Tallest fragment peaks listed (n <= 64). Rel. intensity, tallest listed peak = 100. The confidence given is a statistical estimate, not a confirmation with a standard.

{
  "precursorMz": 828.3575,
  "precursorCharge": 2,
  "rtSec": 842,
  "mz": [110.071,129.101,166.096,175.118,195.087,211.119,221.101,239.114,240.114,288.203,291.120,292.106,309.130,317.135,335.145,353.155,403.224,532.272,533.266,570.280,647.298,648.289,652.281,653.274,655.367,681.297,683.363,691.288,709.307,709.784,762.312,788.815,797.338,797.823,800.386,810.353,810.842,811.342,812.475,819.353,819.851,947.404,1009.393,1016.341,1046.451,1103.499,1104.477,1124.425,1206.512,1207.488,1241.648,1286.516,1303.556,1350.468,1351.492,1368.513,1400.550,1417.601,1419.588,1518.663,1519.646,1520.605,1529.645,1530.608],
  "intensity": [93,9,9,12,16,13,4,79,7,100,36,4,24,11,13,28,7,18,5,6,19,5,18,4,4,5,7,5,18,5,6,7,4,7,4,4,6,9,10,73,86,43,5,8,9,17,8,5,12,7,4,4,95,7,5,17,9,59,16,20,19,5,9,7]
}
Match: HTNPCGVGQDDEDLR
Conf.: confident
Theoretical neutral mass: 1654.7005 Da
Error: -0.1 ppm
Backbone bonds with an ion: 10 of 14
Protein match: Bifunctional purine biosynthesis protein PurH (purH, B2URE6)
Order not shown by the fragments: H1-T2, G6-V7, G8-D10
Annotation: 110.071: H immonium; 175.118: y1+; 211.119: a2+; 221.101: b2-H2O+; 239.114: b2+; 288.203: y2+; 335.145: b3-H2O+; 353.155: b3+; 403.224: y3+; 532.272: y4+; 647.298: y5+; 652.281: y12++; 691.288: b7-H2O+; 709.307: b7+; 819.353: precursor-H2O++; 819.851: precursor-NH3++; 947.404: y8+; 1103.499: y10+; 1206.512: y11+; 1286.516: y12-NH3+; 1303.556: y12+; 1351.492: b13-NH3+; 1368.513: b13+; 1417.601: y13+

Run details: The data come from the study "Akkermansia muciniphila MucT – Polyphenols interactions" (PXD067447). The sample analysed here came from Akkermansia muciniphila ATCC BAA-835. Experimental condition: strain: MucT (ATCC BAA-835); material: cells; medium: basal medium; treatment: vehicle control; time: 21 h. Proteolysis: trypsin. Mass spectrometer Orbitrap Exploris 480, fragmentation HCD.